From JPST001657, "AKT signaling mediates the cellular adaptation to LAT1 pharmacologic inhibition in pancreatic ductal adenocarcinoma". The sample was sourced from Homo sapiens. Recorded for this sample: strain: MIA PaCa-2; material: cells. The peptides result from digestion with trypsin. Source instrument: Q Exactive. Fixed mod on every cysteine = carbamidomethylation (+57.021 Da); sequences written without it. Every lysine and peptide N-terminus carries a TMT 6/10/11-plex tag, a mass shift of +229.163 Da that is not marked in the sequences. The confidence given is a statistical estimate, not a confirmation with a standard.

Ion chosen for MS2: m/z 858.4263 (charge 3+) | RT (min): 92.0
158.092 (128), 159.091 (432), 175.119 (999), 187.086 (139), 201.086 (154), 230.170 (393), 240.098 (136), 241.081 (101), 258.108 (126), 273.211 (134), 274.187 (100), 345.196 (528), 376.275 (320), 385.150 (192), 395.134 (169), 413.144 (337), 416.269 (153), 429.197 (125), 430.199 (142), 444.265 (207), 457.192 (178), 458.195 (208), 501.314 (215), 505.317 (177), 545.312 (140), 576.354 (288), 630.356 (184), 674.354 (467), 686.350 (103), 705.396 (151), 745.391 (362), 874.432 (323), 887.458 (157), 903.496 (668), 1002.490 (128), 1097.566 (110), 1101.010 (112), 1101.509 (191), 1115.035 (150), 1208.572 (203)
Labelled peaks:
y1-NH3 158.092
y1 175.119
int(EA) 201.086
tag ion 230.170
int(EQ-H2O) 240.098
int(EQ) 258.108
y2 274.187
b1 345.196
a2 416.269
b2 444.265
y4 501.314
b3 545.312
y5 630.356
b4 674.354
y11 2+ 686.350
b5 745.391
b6 874.432
y7 887.458
b7 1002.490
y9-NH3 1097.566
b17 2+ 1101.010
b17 2+ iso1 1101.509
y19 2+ 1115.035
Candidates, best first:
  DVTEAEQAEEQARQEEQVVR - 0.99
Modifications: only the fixed ones
Mass error: +0.1 ppm
Explained intensity: 58%
Cleavages seen: 14 of 19
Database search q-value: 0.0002
Protein: Transducin beta-like protein 3 (TBL3, Q12788)
Neutral mass: 2572.257 Da
Order not shown by the fragments: A8-E9, E10-R13, Q14-E15